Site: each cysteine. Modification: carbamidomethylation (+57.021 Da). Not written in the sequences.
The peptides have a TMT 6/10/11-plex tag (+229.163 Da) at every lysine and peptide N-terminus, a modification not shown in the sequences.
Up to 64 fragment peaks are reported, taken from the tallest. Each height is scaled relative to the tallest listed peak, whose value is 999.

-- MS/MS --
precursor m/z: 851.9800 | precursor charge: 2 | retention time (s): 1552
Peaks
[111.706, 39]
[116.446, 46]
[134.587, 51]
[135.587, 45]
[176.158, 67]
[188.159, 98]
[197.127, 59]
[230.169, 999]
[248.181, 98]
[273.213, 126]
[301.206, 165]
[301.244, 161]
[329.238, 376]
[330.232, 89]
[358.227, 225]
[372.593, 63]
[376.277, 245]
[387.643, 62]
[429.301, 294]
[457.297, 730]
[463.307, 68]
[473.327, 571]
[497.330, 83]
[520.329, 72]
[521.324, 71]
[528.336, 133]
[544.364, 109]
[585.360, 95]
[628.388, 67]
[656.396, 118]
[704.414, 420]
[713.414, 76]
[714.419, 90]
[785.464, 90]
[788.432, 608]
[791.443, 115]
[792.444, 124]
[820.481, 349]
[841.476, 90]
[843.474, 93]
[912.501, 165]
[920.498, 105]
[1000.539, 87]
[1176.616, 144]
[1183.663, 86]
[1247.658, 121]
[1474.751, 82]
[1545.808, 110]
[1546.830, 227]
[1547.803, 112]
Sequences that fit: {"AGVAGAGAGASPSGSK": "99%"}
Modified residues: only the fixed ones | Formula: C66[13C]8H125N19[15N]2O24 | Calculated monoisotopic mass: 1701.9415 Da | Precursor error: +2.3 ppm | Backbone bonds with an ion: 13 of 15 | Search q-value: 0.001 | From protein: BAH and coiled-coil domain-containing protein 1 (Bahcc1, Q3UHR0) | Location: 2431-2446 | Protein's organism: Mus musculus | Stretches of unproven order: A8-G9, P12-S13
Matched peaks:
mz,ion
230.169,whole tag
457.297,b3
704.414,y5
429.301,a3
376.277,y1
358.227,b2
912.501,b10
301.206,b1
528.336,b4
273.213,a1
656.396,b6
791.443,y6
585.360,b5
843.474,precursor-NH3 2+
841.476,b9
330.232,a2
713.414,b7
520.329,y3
463.307,y2

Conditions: Species listed for the study: Homo sapiens and Mus musculus. Conditions of this sample: method: TMT isobaric labelling, high pH reversed-phase fractionation, nanoLC-MS/MS DDA; fraction: fraction 11. Proteins were cut into peptides with trypsin. These are HCD spectra.